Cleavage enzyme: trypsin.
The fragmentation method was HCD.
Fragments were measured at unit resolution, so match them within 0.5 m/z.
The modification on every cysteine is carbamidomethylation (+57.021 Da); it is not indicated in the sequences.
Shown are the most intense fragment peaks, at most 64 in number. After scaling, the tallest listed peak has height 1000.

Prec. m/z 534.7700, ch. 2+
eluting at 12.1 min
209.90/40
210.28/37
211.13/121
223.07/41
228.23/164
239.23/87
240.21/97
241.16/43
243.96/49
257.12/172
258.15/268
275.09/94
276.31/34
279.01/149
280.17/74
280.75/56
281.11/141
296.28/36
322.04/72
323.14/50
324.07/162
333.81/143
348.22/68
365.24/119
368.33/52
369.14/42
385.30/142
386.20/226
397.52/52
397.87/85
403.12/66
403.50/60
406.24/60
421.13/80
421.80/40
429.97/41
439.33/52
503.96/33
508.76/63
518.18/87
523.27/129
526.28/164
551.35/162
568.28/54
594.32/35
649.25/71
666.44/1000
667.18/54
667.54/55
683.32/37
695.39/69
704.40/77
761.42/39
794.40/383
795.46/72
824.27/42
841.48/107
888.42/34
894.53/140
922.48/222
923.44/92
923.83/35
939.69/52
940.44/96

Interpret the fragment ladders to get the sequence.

Given a precursor m/z of 534.7700 and a charge of 2+, the neutral mass equals 1067.525 Da.

y ions, from the C-terminus, starting at water plus a proton (19.018):
y2 275.09: +256.07 = possibly K/Q + K/Q
y4 518.18: +243.09 = a gap that fits D + K/Q, or E + N, or G + W, or R + S (order open)
y5 704.40: +186.22 = W
y6 841.48: +137.08 = H
What is left from the last y ion to MH+: 227.05 = a gap that fits A + R, or K/Q + V, or L/I + N (order open)

The b-ion series, read from the N-terminus, with a start of 1.007 (one proton):
b2 228.23: +227.22 = a gap that fits A + R, or K/Q + V, or L/I + N (order open)
b3 365.24: +137.01 = H
b4 551.35: +186.11 = W
b5 666.44: +115.09 = D
b6 794.40: +127.96 = K/Q
b7 922.48: +128.08 = K/Q
From: last b ion; to: whole peptide (MH+ - H2O); difference: 128.04 = K/Q

Result: [gap 227.22]HWD(K/Q)(K/Q)(K/Q), incomplete where a mass is shown.

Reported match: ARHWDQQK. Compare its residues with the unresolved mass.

227.22 = AR (calculated 227.138)
Its calculated mass is 1067.526 Da, and the precursor gives 1067.525.

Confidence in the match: very strong
Fragment assignments:
210.28,b2-H2O
211.13,b2-NH3
228.23,b2
257.12,y2-H2O
258.15,y2-NH3
275.09,y2
333.81,b5++
348.22,b3-NH3
365.24,b3
385.30,y3-H2O
386.20,y3-NH3
397.87,b6++
518.18,y4
551.35,b4
649.25,b5-NH3
666.44,b5
704.40,y5
794.40,b6
795.46,b6 M+1
841.48,y6
922.48,b7
923.44,b7 M+1